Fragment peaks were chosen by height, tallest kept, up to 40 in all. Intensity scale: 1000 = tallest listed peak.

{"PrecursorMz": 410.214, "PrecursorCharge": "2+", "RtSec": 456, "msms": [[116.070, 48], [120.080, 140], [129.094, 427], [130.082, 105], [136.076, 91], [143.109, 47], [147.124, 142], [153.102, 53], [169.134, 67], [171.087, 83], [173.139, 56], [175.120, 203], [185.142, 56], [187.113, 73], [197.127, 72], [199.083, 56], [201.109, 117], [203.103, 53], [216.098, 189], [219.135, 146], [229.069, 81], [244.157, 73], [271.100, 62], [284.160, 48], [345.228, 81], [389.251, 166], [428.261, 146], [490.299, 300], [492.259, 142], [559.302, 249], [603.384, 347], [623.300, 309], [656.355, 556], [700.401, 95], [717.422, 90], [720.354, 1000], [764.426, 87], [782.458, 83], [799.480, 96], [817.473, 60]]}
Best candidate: VPMM(ox)GIR (very high)
Modifications: oxidation on M4 | Cleavages seen: 5 of 6 | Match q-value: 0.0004
Peaks accounted for:
169.134	a2
175.120	y1
197.127	b2
345.228	y3
428.261	y4-CH4SO
492.259	y4
559.302	y5-CH4SO
623.300	y5
656.355	y6-CH4SO
720.354	y6

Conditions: Digestion was done with trypsin.